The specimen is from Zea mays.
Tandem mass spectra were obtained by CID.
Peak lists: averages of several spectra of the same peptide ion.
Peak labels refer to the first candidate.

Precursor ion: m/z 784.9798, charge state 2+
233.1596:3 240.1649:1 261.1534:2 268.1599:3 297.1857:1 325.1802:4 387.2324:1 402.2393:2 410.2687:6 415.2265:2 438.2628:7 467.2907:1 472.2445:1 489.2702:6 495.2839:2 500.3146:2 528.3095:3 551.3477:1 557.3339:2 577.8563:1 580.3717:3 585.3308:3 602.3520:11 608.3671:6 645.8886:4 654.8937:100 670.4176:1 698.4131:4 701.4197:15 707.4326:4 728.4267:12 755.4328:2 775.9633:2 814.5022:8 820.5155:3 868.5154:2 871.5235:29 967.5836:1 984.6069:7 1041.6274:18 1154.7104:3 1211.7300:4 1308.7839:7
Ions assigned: y4 at 402.2393, y5 at 489.2702, y6 at 602.3520, y7 at 701.4197, y8 at 814.5022, y9 at 871.5235, y10 at 984.6069, y11 at 1041.6274, y12 at 1154.7104, y12 2+ at 577.8563, y13 at 1211.7300, y14 at 1308.7839, y14 2+ at 654.8937, y15 2+ at 728.4267, b2 at 261.1534, b4 at 415.2265, b5 at 528.3095, b6 at 585.3308, b7 at 698.4131, b8 at 755.4328, b9 at 868.5154, b10 at 967.5836, y5-NH3 at 472.2445, y14-H2O 2+ at 645.8886, a2 at 233.1596, a4 at 387.2324, a5 at 500.3146, a6 at 557.3339, a7 at 670.4176, p-H2O 2+ at 775.9633, int. PGL at 268.1599, int. PGLG at 325.1802, int. PGLGL at 438.2628, int. PGLGLG at 495.2839
ID: IFPGLGLGLVISGAVR, 0.99
Modified residues: none; Monoisotopic mass: 1567.9450 Da; Bond coverage: 12 of 15; Protein: NADP-dependent malic enzyme, chloroplastic (MOD1, P16243); Protein positions: 540-555; Protein's organism: Zea mays; Order not shown by the fragments: G13-R16